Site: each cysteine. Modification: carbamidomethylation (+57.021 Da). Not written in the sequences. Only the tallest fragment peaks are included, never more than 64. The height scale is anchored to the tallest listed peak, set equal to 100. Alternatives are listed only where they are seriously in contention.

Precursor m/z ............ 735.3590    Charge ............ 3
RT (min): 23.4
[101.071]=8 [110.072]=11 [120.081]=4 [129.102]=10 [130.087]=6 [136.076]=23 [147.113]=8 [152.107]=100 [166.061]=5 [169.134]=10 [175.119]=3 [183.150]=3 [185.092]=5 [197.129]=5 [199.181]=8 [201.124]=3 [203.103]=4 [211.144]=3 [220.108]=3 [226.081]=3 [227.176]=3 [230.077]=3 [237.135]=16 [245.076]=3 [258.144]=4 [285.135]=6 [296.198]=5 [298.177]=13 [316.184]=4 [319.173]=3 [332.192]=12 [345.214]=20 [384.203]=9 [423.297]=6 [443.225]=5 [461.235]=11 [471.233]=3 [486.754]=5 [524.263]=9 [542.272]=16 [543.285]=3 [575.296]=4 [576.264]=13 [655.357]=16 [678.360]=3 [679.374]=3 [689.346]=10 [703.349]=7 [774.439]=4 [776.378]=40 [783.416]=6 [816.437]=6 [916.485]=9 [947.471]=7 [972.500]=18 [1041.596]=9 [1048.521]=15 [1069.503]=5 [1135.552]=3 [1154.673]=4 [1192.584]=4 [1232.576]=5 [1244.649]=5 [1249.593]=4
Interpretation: VHFSAIQNDGYK(+68.03)SLDEGQK, fairly confident, 90%
Mods: crotonylation on K12 | Theoretical neutral mass: 2203.0546 Da | Precursor mass error: +0.3 ppm | Backbone bonds with an ion: 15 of 18 | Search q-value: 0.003 | Termini: one end was not made by the enzyme
Ions assigned: 101.071 is imm Q; 110.072 is imm H; 120.081 is imm F; 129.102 is y1-H2O; 130.087 is y1-NH3; 136.076 is imm Y; 147.113 is y1; 201.124 is int(SL); 230.077 is int(ND); 237.135 is b2; 245.076 is int(DE); 258.144 is y2-NH3; 285.135 is int(HF); 319.173 is b6-H2O 2+; 332.192 is y3; 384.203 is b3; 443.225 is y4-H2O; 461.235 is y4; 471.233 is b4; 486.754 is y8 2+; 524.263 is b5-H2O; 542.272 is b5; 576.264 is y5; 655.357 is b6; 689.346 is y6; 776.378 is y7; 783.416 is b7; 972.500 is y8; 1069.503 is b10; 1135.552 is y9; 1192.584 is y10; 1232.576 is b11

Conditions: Species: Escherichia coli. Sample conditions: material: whole-cell protein; genotype: wild type; extract: crotonyl-lysine peptide enrichment. The protein sample was treated with trypsin for digestion. MS/MS on Q Exactive, fragmentation by HCD.